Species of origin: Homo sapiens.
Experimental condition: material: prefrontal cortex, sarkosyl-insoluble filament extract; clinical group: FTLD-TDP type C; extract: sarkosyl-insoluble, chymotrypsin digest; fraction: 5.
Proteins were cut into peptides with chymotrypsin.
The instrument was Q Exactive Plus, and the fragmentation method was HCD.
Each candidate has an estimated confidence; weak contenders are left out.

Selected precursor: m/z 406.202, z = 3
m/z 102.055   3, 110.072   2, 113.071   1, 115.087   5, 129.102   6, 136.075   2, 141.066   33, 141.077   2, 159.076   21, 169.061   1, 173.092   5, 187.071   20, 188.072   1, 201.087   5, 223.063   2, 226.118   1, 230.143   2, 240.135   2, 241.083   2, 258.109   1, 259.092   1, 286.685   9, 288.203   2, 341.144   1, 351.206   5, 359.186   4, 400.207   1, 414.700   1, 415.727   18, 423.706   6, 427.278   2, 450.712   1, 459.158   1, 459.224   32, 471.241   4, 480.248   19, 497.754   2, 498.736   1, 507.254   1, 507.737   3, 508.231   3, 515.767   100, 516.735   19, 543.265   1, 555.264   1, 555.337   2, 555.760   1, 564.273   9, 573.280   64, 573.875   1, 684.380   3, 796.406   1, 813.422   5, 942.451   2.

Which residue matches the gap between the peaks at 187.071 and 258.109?
That is a gap of 71.038, so it matches alanine (A) (residue mass 71.037).

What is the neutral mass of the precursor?
1215.584 Da; that is (m/z − 1.00728) times 3.

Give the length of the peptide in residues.
The peptide is 10 residues long.

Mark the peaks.
y2 +RL = 288.20; y4 2+ +QR = 286.69; y5 2+ +E = 351.21; y6 2+ +E = 415.73; y7 2+ +E = 480.25; y8 2+ +A = 515.77; y9 2+ +D = 573.28; b2 +AD = 187.07; b3 +A = 258.11; y3-NH3 = 427.28; y4-NH3 = 555.34; y5-NH3 = 684.38; y6-NH3 = 813.42; y7-H2O 2+ = 471.24; y8-NH3 2+ = 507.25; y9-H2O 2+ = 564.27; b2-H2O = 169.06; a2 = 159.08; internal-AE-CO = 173.09; internal-AE = 201.09; internal-EE-H2O = 241.08; internal-EE = 259.09; immonium E = 102.06

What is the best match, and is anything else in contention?
ADAEEEQRRL (confidence 99%)

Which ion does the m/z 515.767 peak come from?
The identity of the m/z 515.767 peak is y8 2+: the last 8 residues (AEEEQRRL), charge 2+.

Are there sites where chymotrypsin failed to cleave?
None.